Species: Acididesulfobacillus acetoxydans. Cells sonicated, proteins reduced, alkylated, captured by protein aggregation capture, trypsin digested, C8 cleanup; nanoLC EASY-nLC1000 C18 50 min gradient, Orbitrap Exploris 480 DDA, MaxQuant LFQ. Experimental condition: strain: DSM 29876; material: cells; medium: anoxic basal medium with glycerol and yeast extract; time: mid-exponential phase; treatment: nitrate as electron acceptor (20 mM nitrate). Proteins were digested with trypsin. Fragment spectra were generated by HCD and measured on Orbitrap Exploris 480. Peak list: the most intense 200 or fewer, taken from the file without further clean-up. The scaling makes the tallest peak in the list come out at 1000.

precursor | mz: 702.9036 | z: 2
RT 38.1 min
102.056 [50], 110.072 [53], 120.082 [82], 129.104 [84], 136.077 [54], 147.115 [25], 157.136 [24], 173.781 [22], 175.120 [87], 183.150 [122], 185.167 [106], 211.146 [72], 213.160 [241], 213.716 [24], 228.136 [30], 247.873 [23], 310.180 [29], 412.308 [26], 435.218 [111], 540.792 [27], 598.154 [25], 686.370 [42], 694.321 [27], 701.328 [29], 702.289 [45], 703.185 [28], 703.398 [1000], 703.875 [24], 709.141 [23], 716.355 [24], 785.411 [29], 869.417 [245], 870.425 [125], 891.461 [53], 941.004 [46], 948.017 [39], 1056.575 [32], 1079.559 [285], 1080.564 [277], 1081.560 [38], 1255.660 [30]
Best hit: VLIPLPAFSEYR (prob. 90%)
Modified residues: none
Chemical formula: C68H105N15O17
Mass error: +8.1 ppm
Cleavages seen: 4 of 11
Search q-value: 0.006
Observed mass: 1403.793 Da
Fragment ions: 102.056 Imm-E, 120.082 Imm-F, 136.077 Imm-Y, 175.120 y1, 183.150 internal IP-CO, 185.167 a2, 211.146 internal IP, 213.160 b2, 435.218 y7++, 869.417 y7, 870.425 y7 13C, 1079.559 y9, 1080.564 y9 13C, 1081.560 y9 13C2